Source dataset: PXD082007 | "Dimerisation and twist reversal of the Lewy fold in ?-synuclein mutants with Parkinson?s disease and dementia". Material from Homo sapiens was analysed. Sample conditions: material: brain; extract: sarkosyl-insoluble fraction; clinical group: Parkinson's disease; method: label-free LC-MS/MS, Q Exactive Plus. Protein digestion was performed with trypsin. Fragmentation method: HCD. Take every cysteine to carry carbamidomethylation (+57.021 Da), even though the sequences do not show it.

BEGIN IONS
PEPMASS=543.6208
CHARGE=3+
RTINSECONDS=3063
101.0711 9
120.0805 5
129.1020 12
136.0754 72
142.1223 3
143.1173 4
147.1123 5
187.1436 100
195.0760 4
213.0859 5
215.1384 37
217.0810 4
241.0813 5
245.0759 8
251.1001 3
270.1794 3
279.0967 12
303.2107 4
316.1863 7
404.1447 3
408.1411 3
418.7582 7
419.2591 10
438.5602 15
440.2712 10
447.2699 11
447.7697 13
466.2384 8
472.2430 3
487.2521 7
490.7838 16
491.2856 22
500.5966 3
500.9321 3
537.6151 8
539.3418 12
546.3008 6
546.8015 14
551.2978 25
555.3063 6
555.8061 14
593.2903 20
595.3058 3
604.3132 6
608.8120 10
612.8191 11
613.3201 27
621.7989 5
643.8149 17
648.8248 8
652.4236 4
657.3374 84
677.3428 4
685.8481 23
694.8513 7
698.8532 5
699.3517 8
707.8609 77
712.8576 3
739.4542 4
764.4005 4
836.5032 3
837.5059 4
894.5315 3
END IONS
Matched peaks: 101.0711 imm(Q), 129.1020 y1-H2O, 147.1123 y1, 187.1436 a2, 213.0859 internal PD, 215.1384 b2, 316.1863 b3, 438.5602 y10+++, 472.2430 y11+++, 537.6151 p-H2O+++, 551.2978 y8++, 608.8120 y9++, 648.8248 y10-NH3++, 657.3374 y10++, 698.8532 y11-H2O++, 699.3517 y11-NH3++, 707.8609 y11++, 764.4005 y12++
Ranking: {"TLTPDQWARERQK": "high"}
Theoretical neutral mass: 1627.8431 Da
Backbone bonds with an ion: 6 of 12
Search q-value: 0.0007
Protein match: BolA-like protein 2 (BOLA2, Q9H3K6)
Observed mass: 1627.841 Da
Order taken from the database: Q6-Q12